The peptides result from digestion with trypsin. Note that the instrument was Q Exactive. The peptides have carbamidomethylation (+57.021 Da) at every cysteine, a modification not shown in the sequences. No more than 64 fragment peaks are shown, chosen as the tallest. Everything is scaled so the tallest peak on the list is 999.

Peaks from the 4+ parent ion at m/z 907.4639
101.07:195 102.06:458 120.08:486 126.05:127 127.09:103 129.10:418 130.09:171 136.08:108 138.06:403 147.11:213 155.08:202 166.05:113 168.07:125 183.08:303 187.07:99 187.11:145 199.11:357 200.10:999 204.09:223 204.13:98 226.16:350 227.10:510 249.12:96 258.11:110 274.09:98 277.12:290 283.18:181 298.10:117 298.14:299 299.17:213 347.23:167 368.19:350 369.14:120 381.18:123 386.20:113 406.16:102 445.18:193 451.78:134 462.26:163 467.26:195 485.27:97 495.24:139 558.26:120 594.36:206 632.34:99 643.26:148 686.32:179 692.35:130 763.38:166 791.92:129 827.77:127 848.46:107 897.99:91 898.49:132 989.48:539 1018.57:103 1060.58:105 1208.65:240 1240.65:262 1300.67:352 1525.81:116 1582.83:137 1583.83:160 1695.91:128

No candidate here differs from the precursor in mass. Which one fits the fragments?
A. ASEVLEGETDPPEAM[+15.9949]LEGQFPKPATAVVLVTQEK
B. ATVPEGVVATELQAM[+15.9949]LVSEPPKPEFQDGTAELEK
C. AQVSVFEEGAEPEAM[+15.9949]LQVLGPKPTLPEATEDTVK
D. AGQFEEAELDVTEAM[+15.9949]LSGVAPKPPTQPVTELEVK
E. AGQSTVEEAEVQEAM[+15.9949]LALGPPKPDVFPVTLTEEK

C.

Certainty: 99%
Peak labels:
immonium Q 101.07
immonium E 102.06
immonium F 120.08
int. GP-CO 127.09
y1-H2O 129.10
y1-NH3 130.09
y1 147.11
int. GP 155.08
b2-NH3 183.08
int. EG 187.07
int. VS 187.11
int. PT 199.11
b2 200.10
int. PK 226.16
int. EP 227.10
int. FE-CO 249.12
int. EGA 258.11
int. FE 277.12
int. GPK 283.18
int. AEP 298.14
b3 299.17
y3 347.23
b4-H2O 368.19
b4 386.20
int. FEE 406.16
int. PEAM[+15.9949] 445.18
y4 462.26
b5-H2O 467.26
b5 485.27
y9++ 495.24
int. PEAM[+15.9949]L 558.26
b6 632.34
int. PEATED 643.26
int. PEAM[+15.9949]LQ 686.32
y6 692.35
y7 763.38
y15++ 791.92
y16++ 848.46
y17++ 897.99
y17++ isotope 898.49
y9 989.48
y19++ 1018.57
y23-CH4SO++ 1208.65
y23++ 1240.65
y12 1300.67
y14 1525.81
y15 1582.83
y15 isotope 1583.83
y16 1695.91